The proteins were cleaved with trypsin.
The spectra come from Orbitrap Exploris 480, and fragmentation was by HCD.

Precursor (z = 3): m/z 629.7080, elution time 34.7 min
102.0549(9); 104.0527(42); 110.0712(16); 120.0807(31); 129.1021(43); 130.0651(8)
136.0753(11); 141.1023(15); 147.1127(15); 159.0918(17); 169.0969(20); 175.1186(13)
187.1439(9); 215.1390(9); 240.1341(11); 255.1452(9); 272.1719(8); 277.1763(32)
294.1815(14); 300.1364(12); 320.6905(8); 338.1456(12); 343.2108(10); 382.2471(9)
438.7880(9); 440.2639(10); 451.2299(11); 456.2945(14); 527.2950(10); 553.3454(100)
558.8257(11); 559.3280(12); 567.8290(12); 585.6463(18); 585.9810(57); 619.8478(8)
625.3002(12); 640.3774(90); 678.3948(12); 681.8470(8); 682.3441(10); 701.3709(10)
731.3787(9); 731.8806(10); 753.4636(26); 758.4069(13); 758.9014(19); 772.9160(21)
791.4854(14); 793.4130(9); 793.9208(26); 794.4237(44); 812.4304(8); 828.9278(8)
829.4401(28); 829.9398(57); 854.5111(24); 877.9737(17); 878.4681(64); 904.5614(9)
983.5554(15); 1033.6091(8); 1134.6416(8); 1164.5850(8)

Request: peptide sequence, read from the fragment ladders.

The precursor sits at m/z 629.7080 with charge 3+, so the neutral mass is 1886.102 Da.

The y ions, taken from the C-terminus, build up from water plus a proton (19.018):
y1 175.1186: +156.1008 = R
y2 272.1719: +97.0533 = P
y3 343.2108: +71.0389 = A
y4 456.2945: +113.0837 = L/I
y5 553.3454: +97.0509 = P
y6 640.3774: +87.0320 = S
y7 753.4636: +113.0862 = L/I
y8 854.5111: +101.0475 = T
y9 983.5554: +129.0443 = E
Beyond the last y ion, up to the whole peptide (MH+): 903.55 = unidentified residues

The b ladder begins at 1.007 (a proton) and is read from the N-terminus:
b? 338.1456: +337.1383 = unidentified residues
b? 451.2299: +113.0843 = L/I
b? 678.3948: +227.1649 = a gap, perhaps K + V
b? 791.4854: +113.0906 = L/I
b? 904.5614: +113.0760 = L/I
b? 1033.6091: +129.0477 = E
b? 1134.6416: +101.0325 = T

Reading, N- to C-terminus: <gap 337.1383>L<gap 227.1649>LLETLSPLAPR (unresolved stretches are given as masses). Leu and Ile weigh the same, so both are written L.

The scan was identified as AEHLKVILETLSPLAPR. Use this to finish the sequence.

337.1383: AEH, 337.139 by calculation
227.1649: KV, 227.163 by calculation
Its calculated mass is 1886.099 Da, and the precursor gives 1886.102.

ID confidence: near certain
What each peak is: 102.0549 is immonium E, 110.0712 is immonium H, 175.1186 is y1, 255.1452 is y2-17, 272.1719 is y2, 277.1763 is y5^2+, 320.6905 is y6^2+, 338.1456 is b3, 343.2108 is y3, 451.2299 is b4, 456.2945 is y4, 553.3454 is y5, 558.8257 is b10-18^2+, 559.3280 is b10-18^2+ isotope, 567.8290 is b10^2+, 640.3774 is y6, 678.3948 is b6, 753.4636 is y7, 791.4854 is b7, 854.5111 is y8, 904.5614 is b8, 983.5554 is y9, 1033.6091 is b9, 1134.6416 is b10